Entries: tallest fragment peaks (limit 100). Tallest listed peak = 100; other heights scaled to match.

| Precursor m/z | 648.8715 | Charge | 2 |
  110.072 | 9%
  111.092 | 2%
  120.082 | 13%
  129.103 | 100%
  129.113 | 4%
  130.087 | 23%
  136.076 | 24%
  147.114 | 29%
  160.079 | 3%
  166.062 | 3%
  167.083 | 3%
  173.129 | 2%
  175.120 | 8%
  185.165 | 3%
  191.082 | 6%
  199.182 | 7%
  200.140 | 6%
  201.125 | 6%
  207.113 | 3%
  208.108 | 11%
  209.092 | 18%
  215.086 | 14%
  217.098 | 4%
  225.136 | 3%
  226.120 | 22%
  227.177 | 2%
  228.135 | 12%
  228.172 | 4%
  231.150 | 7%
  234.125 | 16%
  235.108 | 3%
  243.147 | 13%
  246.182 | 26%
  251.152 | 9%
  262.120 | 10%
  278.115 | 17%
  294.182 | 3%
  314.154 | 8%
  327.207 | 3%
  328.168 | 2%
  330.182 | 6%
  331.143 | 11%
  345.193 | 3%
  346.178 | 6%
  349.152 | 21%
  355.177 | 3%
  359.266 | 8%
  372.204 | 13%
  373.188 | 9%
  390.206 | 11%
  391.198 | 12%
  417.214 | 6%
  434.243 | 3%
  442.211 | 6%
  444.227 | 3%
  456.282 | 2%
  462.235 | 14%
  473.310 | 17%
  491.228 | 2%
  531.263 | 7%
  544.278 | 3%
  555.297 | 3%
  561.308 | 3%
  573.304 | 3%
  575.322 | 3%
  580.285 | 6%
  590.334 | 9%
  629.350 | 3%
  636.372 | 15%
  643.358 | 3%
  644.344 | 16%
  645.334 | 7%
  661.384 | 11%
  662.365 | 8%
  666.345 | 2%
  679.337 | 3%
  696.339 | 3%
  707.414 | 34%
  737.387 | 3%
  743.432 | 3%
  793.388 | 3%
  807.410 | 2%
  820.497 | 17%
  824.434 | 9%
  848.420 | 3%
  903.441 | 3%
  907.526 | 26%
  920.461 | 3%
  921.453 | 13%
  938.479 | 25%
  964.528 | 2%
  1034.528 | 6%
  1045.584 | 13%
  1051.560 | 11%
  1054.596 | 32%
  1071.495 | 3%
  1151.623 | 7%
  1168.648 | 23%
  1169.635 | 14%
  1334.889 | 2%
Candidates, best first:
  KNFSIAYNIVK (0.99)
Theoretical neutral mass: 1295.7238 Da
Share of listed intensity explained: 71%
Protein's organism: Homo sapiens
Peak labels: 120.082 is imm. F | 129.103 is y1-H2O | 130.087 is y1-NH3 | 136.076 is imm. Y | 147.114 is y1 | 173.129 is internal SI-CO | 200.140 is internal NI-CO | 201.125 is internal SI | 207.113 is internal FS-CO | 217.098 is internal FS-H2O | 225.136 is b2-H2O | 226.120 is b2-NH3 | 228.135 is internal NI | 228.172 is y2-H2O | 234.125 is internal NF-CO | 235.108 is internal FS | 243.147 is b2 | 246.182 is y2 | 262.120 is internal NF | 278.115 is internal YN | 331.143 is internal NFS-H2O | 349.152 is internal NFS | 359.266 is y3 | 372.204 is b3-H2O | 373.188 is b3-NH3 | 391.198 is internal YNI | 456.282 is y4-NH3 | 462.235 is internal NFSI | 473.310 is y4 | 573.304 is b5-NH3 | 590.334 is b5 | 636.372 is y5 | 643.358 is b6-H2O | 644.344 is b6-NH3 | 707.414 is y6 | 807.410 is b7-NH3 | 820.497 is y7 | 824.434 is b7 | 907.526 is y8 | 920.461 is b8-H2O | 921.453 is b8-NH3 | 938.479 is b8 | 1034.528 is b9-NH3 | 1051.560 is b9 | 1054.596 is y9 | 1151.623 is y10-NH3 | 1168.648 is y10

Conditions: Species of origin: Homo sapiens. Tandem mass spectra were obtained by HCD.